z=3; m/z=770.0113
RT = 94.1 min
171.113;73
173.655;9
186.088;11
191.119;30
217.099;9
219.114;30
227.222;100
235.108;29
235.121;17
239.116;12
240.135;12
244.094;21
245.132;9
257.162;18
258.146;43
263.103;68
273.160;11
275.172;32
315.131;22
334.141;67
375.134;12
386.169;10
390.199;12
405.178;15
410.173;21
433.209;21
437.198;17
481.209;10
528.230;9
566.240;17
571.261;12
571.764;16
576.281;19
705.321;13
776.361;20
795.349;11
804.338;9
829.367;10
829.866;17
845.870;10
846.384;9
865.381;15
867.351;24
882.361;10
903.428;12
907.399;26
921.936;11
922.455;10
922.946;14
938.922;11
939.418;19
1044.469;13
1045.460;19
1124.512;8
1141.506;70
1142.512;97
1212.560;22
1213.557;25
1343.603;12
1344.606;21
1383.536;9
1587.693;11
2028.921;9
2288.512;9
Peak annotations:
b2+ 171.113
y2-H2O+ 257.162
y2-NH3+ 258.146
y2+ 275.172
int ANE 315.131
int AFD 334.141
int NEM 375.134
int AANE 386.169
y3+ 390.199
int DFAA 405.178
int FDF 410.173
b4+ 433.209
int MAPH 437.198
int AFDF 481.209
int PHMAE 566.240
y9++ 571.261
y9++ 13C 571.764
y4+ 576.281
y5+ 705.321
y6+ 776.361
y14++ 829.367
y14++ 13C 829.866
y7+ 907.399
y8+ 1044.469
y9+ 1141.506
y9+ 13C 1142.512
y10+ 1212.560
y10+ 13C 1213.557
y11+ 1343.603
Potential peptides:
#1 VAFDFAANEMAPHMAEWDQK [99%]
Formula: C103H146N26O31S2 | Calculated mass: 2307.0089 Da | Mass error: +1.4 ppm | Matched intensity: 55% | Source protein: Isobutyryl-CoA dehydrogenase, mitochondrial (acad8, Q7ZYY0) | Protein's organism: Danio rerio | Residues whose order the peaks leave open: V1-A2, F3-D4, F5-A6, A7-E9, Q19-K20

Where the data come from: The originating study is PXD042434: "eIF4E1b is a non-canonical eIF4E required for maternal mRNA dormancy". The analysed material came from Danio rerio. Peptides were generated by digestion with trypsin. Dissociation method: HCD.